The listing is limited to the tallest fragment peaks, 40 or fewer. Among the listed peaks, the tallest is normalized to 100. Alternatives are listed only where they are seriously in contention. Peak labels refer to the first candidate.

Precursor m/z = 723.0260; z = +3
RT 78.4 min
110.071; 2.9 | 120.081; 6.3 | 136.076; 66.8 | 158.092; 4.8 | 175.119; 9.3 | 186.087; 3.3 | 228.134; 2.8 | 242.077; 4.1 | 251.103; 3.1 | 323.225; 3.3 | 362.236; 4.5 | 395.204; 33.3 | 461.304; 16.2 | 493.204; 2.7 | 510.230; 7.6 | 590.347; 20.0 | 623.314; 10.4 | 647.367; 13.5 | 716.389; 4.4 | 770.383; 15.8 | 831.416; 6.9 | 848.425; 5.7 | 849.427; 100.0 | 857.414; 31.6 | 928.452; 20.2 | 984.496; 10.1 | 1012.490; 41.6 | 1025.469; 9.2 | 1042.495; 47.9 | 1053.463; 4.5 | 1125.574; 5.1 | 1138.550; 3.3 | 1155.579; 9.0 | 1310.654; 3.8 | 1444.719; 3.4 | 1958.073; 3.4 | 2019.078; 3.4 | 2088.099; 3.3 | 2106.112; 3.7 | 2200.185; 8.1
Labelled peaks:
mz,ion
120.081,imm. F
136.076,imm. Y
158.092,y1-NH3
175.119,y1
186.087,NA internal
228.134,IN internal
362.236,b1
395.204,y3
461.304,b2
493.204,y4-NH3
510.230,y4
590.347,b3
623.314,y5
647.367,b4
716.389,b5-H2O
770.383,y6
831.416,b6-H2O
849.427,b6
857.414,y7
928.452,y8
984.496,a7
1012.490,b7
1025.469,y9-NH3
1042.495,y9
1125.574,b8
1138.550,y10-NH3
1155.579,y10
1310.654,b10
Candidate: (tmtpro)-GVEGSDYINASFIDGYR - 0.50; (tmtpro)-GVEGSDYINASFLDGYR - 0.50

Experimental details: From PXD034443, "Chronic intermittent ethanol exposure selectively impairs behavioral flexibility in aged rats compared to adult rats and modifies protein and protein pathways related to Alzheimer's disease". Organism of origin: Rattus norvegicus. Sample details: material: hippocampus; time: aged (70 weeks old at start); tmt mix: ethanol gavage and water gavage rats; fraction: 19. The proteins were cleaved with trypsin. MS instrument: Q Exactive HF.